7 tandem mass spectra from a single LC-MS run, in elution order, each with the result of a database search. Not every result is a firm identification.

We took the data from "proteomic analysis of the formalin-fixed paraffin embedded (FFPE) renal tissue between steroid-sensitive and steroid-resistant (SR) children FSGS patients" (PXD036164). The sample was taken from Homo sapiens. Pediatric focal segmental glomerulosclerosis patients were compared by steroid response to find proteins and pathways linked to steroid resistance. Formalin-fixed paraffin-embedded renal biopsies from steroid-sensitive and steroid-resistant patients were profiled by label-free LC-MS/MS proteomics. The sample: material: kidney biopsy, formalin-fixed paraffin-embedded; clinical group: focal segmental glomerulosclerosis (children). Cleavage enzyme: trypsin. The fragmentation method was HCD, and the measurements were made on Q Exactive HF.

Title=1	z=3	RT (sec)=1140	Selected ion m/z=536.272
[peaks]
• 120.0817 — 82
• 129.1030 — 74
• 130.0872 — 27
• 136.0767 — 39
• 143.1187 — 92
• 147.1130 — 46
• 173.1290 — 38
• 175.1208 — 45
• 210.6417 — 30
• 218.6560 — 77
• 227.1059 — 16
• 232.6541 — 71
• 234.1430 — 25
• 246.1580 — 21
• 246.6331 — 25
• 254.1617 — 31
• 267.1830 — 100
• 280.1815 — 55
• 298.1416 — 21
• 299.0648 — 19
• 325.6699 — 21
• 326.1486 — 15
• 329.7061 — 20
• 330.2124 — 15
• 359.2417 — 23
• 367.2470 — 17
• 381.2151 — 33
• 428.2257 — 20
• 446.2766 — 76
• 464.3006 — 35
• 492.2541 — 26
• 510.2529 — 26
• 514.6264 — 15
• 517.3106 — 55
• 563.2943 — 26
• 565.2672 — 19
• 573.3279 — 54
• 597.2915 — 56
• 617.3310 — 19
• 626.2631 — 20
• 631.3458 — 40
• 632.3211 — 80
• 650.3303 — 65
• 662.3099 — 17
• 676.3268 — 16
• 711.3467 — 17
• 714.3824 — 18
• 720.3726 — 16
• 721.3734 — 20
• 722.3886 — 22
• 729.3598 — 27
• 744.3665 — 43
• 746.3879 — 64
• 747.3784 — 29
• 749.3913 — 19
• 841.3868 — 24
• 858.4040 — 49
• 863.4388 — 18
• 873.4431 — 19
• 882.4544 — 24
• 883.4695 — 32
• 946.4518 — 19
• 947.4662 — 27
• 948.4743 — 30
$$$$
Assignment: K(+14.02)HPDASVNFSEFSK
Posterior probability: 0.90
Formula: C72H107N19O23 | Theoretical neutral mass: 1605.7787 Da | Organism: Homo sapiens | Order taken from the database: K1-H2, P3-D4
Identified fragments: 120.0817 [F immonium], 129.1030 [y1-H2O], 130.0872 [y1-NH3], 147.1130 [y1], 234.1430 [y2], 246.6331 [b4^2], 280.1815 [b2], 325.6699 [b6^2], 381.2151 [y3], 492.2541 [b4], 510.2529 [y4], 563.2943 [b5], 597.2915 [y5], 632.3211 [b6-H2O], 650.3303 [b6], 744.3665 [y6], 749.3913 [b7], 841.3868 [y7-NH3], 858.4040 [y7], 863.4388 [b8]

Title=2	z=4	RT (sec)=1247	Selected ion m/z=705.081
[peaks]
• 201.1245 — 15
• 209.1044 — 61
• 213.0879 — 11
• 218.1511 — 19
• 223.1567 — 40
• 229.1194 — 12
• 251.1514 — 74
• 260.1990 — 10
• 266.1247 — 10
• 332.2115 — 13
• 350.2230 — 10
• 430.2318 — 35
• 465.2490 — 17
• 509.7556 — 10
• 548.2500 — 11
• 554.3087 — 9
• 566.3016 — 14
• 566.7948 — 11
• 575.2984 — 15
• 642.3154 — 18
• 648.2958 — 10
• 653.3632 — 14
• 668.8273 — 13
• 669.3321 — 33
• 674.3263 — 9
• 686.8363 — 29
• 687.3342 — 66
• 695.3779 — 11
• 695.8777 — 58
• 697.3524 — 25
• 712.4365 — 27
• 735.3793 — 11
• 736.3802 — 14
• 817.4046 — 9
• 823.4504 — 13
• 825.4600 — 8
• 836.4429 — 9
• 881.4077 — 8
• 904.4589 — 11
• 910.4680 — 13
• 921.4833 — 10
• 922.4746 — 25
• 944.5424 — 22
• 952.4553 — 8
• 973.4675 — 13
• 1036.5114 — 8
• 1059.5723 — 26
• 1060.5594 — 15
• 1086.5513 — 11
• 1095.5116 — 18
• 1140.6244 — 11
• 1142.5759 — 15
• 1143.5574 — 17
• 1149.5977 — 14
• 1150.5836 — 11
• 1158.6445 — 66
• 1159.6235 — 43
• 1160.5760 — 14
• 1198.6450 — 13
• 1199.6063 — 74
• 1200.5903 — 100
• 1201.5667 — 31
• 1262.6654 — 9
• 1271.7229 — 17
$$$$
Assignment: IDDPTDSKPEDWDKPEH(+57.02)IPDPDAK
Posterior probability: 0.25
Identified fragments: 201.1245 [a2], 218.1511 [y2], 229.1194 [b2], 430.2318 [y4], 548.2500 [b14^3], 642.3154 [y6]

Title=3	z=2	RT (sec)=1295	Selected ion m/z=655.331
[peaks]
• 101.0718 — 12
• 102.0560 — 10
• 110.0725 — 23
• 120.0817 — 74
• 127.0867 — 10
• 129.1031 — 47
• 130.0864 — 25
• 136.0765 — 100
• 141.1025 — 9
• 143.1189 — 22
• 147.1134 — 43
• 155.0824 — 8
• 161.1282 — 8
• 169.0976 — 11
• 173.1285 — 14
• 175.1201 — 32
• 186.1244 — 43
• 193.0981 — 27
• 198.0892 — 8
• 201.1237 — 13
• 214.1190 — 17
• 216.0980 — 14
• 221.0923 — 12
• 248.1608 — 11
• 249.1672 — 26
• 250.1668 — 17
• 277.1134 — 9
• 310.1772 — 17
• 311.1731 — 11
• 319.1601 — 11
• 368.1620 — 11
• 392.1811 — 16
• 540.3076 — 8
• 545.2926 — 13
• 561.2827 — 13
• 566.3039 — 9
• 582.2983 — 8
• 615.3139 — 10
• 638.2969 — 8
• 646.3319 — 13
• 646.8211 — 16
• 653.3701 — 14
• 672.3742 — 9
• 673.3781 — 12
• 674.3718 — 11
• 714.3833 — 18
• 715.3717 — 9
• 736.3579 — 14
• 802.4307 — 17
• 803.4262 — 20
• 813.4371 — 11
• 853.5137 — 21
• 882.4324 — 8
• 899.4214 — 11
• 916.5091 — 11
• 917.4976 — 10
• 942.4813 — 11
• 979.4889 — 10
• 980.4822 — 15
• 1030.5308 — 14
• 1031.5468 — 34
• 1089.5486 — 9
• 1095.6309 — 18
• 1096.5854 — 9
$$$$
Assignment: GYFEVTHDITK
Posterior probability: 0.99
Formula: C60H88N14O19 | Theoretical neutral mass: 1308.6350 Da | Organism: Homo sapiens | Order taken from the database: G1-Y2, T6-I9
Identified fragments: 102.0560 [E immonium], 110.0725 [H immonium], 120.0817 [F immonium], 129.1031 [y1-H2O], 130.0864 [y1-NH3], 136.0765 [Y immonium], 147.1134 [y1], 193.0981 [a2], 221.0923 [b2], 248.1608 [y2], 368.1620 [b3], 545.2926 [y9^2], 646.3319 [precursor-H2O^2], 646.8211 [precursor-NH3^2], 714.3833 [y6], 813.4371 [y7], 942.4813 [y8], 1089.5486 [y9]

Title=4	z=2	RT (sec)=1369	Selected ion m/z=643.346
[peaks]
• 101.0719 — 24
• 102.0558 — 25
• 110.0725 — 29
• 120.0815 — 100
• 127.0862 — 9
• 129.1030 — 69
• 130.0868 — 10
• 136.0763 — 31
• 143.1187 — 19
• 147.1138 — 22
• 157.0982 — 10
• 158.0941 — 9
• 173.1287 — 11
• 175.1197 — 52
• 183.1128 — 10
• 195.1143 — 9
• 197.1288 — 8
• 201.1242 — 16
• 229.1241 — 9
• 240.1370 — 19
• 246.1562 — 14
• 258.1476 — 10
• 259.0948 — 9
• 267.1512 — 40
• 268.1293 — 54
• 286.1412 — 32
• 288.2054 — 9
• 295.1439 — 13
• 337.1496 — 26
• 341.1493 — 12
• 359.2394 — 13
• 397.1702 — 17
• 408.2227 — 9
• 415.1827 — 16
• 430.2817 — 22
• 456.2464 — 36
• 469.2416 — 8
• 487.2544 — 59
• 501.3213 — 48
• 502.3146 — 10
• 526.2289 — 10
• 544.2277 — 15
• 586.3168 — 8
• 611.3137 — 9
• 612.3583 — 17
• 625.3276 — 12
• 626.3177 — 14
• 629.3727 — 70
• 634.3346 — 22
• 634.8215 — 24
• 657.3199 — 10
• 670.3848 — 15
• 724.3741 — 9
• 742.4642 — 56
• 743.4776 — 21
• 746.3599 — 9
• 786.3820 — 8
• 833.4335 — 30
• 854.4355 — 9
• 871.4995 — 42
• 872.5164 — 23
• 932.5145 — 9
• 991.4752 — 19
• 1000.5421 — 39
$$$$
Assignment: (+27.99)-KEEELQAALAR
Posterior probability: 0.75
Other possibilities: K(+27.99)EEELQAALAR (0.15)
Positional isomers that this scan does not fully resolve.
Identified fragments (first sequence): 101.0719 [Q immonium], 102.0558 [E immonium], 129.1030 [a1], 157.0982 [b1], 158.0941 [y1-NH3], 175.1197 [y1], 246.1562 [y2], 258.1476 [a2], 259.0948 [EE internal], 268.1293 [b2-H2O], 286.1412 [b2], 359.2394 [y3], 397.1702 [b3-H2O], 415.1827 [b3], 430.2817 [y4], 501.3213 [y5], 544.2277 [b4], 612.3583 [y6-NH3], 629.3727 [y6], 634.3346 [precursor-H2O^2], 634.8215 [precursor-NH3^2], 657.3199 [b5], 742.4642 [y7], 871.4995 [y8], 1000.5421 [y9]

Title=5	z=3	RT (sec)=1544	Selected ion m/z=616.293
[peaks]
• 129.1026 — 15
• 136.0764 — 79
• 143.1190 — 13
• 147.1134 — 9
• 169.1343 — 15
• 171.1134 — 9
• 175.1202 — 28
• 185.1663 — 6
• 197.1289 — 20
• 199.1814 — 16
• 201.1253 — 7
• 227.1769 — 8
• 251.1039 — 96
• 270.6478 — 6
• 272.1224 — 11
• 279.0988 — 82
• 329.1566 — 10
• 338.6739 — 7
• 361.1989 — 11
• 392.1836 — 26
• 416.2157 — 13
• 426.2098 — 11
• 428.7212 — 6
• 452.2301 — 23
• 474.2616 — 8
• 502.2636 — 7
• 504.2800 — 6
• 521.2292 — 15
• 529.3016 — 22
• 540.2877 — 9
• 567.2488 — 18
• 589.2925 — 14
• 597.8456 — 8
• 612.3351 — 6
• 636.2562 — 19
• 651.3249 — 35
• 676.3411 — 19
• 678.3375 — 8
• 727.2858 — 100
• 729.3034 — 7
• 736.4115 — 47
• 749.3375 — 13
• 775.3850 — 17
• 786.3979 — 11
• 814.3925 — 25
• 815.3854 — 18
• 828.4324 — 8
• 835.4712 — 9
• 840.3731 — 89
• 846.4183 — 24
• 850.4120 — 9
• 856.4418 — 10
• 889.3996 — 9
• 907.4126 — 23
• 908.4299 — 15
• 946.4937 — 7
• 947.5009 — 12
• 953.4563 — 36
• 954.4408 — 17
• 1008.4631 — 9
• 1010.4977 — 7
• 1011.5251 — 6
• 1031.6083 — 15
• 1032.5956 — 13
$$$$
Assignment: K(+14.02)GTDIM(+15.99)YTGTLDC(+57.02)WR
Posterior probability: 0.65
Other possibilities: KGTD(+14.02)IM(+15.99)YTGTLDC(+57.02)WR (0.20)
Positional isomers that this scan does not fully resolve.
Organism: Homo sapiens
Identified fragments (first sequence): 136.0764 [Y immonium], 175.1202 [y1], 338.6739 [b6^2], 361.1989 [y2], 416.2157 [b4], 521.2292 [y3], 529.3016 [b5], 612.3351 [b6-CH4SO], 636.2562 [y4], 676.3411 [b6], 749.3375 [y5], 889.3996 [y7-H2O], 907.4126 [y7], 1008.4631 [y8]

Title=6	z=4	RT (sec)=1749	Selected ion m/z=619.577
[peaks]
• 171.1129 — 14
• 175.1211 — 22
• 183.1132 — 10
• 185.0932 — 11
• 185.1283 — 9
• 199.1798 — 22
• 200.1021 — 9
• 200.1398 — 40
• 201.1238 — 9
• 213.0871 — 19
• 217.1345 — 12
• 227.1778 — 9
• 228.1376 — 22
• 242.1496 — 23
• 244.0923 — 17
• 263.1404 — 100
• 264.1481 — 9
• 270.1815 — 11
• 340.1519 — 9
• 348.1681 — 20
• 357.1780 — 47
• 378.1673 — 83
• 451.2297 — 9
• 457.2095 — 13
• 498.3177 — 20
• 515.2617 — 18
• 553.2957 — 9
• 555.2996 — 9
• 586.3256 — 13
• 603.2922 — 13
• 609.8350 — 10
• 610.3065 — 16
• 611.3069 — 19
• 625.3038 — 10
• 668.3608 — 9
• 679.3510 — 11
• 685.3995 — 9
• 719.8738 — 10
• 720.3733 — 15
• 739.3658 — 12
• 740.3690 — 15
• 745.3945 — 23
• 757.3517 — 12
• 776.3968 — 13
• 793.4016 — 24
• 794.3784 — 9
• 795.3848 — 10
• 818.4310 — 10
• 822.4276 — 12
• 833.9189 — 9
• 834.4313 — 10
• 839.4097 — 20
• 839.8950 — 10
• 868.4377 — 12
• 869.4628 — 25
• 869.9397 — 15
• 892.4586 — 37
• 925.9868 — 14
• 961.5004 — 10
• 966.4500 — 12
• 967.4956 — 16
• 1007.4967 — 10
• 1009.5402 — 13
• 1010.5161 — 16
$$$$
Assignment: NIDNPALADIYTEHAH(+57.02)QVVVAK
Posterior probability: 0.15
Other possibilities: NIDNPALADIYTEH(+57.02)AHQVVVAK (0.15)
Positional isomers that this scan does not fully resolve.
Identified fragments (first sequence): 200.1398 [a2], 201.1238 [y2-NH3], 228.1376 [b2], 457.2095 [b4], 625.3038 [b6], 719.8738 [y12^2], 720.3733 [b7-H2O], 833.9189 [y14^2], 869.4628 [y15^2], 925.9868 [y16^2], 961.5004 [y17^2]

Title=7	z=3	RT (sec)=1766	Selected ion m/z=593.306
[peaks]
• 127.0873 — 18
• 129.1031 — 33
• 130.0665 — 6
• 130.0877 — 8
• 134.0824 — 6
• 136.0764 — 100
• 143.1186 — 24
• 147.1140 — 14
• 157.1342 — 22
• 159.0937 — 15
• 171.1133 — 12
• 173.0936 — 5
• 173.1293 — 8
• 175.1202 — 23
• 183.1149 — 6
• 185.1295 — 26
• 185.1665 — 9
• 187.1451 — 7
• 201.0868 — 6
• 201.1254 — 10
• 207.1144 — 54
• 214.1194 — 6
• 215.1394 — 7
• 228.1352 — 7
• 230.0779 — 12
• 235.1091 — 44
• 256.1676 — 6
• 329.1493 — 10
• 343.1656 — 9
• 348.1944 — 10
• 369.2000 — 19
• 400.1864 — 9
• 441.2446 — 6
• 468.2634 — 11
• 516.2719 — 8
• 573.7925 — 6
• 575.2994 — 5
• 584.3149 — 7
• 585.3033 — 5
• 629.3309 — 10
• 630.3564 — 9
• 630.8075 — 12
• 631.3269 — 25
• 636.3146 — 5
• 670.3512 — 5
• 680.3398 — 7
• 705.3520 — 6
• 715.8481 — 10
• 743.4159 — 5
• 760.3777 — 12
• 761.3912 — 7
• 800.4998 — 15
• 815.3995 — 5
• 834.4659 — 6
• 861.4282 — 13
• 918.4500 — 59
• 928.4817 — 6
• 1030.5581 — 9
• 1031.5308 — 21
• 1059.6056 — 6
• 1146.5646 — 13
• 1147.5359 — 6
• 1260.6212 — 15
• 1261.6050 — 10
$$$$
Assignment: YAIAVNDLGTEYVH(+57.02)R
Posterior probability: 0.90
Formula: C79H120N22O25 | Theoretical neutral mass: 1776.8795 Da | Organism: Homo sapiens | Order taken from the database: Y1-A2
Identified fragments: 136.0764 [Y immonium], 143.1186 [AV-CO internal], 157.1342 [AI-CO internal], 171.1133 [AV internal], 175.1202 [y1], 185.1295 [AI internal], 207.1144 [a2], 214.1194 [VN internal], 230.0779 [ND internal], 235.1091 [b2], 256.1676 [AIA internal], 329.1493 [VND internal], 343.1656 [NDL internal], 348.1944 [b3], 369.2000 [y2], 400.1864 [AVND internal], 468.2634 [y3], 516.2719 [y8^2], 573.7925 [y9^2], 630.8075 [y10^2], 631.3269 [y4], 680.3398 [y11^2], 715.8481 [y12^2], 760.3777 [y5], 861.4282 [y6], 918.4500 [y7], 1031.5308 [y8], 1146.5646 [y9], 1260.6212 [y10]